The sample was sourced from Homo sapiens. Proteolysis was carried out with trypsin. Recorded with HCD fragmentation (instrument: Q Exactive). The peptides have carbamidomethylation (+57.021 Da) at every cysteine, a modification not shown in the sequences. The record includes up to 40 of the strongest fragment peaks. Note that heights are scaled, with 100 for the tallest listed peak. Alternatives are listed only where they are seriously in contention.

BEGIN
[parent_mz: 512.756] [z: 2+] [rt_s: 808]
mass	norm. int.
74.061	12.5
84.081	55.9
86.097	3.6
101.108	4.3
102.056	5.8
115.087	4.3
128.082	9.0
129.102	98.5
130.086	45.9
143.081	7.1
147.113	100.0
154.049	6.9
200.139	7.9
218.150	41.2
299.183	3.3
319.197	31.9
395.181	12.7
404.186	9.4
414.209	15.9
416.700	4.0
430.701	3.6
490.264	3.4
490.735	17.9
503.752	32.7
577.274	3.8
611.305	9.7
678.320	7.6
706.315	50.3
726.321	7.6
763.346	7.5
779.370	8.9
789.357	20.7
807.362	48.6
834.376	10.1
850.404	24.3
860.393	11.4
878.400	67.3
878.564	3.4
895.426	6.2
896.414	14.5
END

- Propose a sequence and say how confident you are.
  AARDYETAK
Match probability: 0.99
Other contenders: nothing close

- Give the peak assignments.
  y1	147.113
y2	218.150
y3	319.197
y5	611.305
b2	143.081
b3	299.183
b4	414.209
b5	577.274
b6	706.315
b7	807.362
b7++	404.186
b8	878.400
y1-H2O	129.102
y1-NH3	130.086
y2-H2O	200.139
b7-H2O	789.357
b7-H2O++	395.181
b8-H2O	860.393
b8-H2O++	430.701
a2	115.087
a6	678.320
a7	779.370
a8	850.404
precursor-H2O++	503.752
immonium T	74.061
immonium K-NH3	84.081
immonium K	101.108
immonium E	102.056

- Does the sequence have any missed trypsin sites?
  Yes, 1; the enzyme did not cut after R3.

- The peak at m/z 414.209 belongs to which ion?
  The annotation at m/z 414.209 is b4, which stands for the first 4 residues (AARD), charge 1+.

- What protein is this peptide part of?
  Double-stranded RNA-specific adenosine deaminase (ADAR, P55265), residues 1188 to 1196.

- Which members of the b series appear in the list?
  b2, b3, b4, b5, b6, b7 and b8.